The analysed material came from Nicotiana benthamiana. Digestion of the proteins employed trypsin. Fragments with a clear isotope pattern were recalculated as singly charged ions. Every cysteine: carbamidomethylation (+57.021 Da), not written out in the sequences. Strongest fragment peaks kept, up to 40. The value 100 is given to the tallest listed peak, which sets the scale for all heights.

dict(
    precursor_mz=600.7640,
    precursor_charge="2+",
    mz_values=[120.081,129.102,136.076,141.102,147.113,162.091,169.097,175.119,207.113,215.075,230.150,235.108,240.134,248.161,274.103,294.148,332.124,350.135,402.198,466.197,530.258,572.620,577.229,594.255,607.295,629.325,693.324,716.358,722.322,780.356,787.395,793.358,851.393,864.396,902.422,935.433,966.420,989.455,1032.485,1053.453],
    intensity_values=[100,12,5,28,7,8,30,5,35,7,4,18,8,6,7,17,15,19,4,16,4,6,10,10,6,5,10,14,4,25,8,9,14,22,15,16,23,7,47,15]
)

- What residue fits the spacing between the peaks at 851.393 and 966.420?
  A gap of 115.027 fits aspartate (D), residue mass 115.027.

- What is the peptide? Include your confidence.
  FSDASVQGDM[Oxidation]K (firm)

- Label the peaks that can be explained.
  147.113	y1
294.148	y2
466.197	y4
594.255	y5
693.324	y6
780.356	y7
851.393	y8
966.420	y9
1053.453	y10
235.108	b2
350.135	b3
129.102	y1-H2O
230.150	y2-CH4SO
402.198	y4-CH4SO
530.258	y5-CH4SO
577.229	y5-NH3
629.325	y6-CH4SO
716.358	y7-CH4SO
787.395	y8-CH4SO
902.422	y9-CH4SO
989.455	y10-CH4SO
332.124	b3-H2O
207.113	a2
274.103	internal SDA
120.081	immonium F

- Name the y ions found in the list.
  y1, y2, y4, y5, y6, y7, y8, y9 and y10.

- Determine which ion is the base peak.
  Identity of m/z 120.081: immonium F - the immonium ion of phenylalanine.

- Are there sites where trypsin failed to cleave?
  Missed cleavages: none.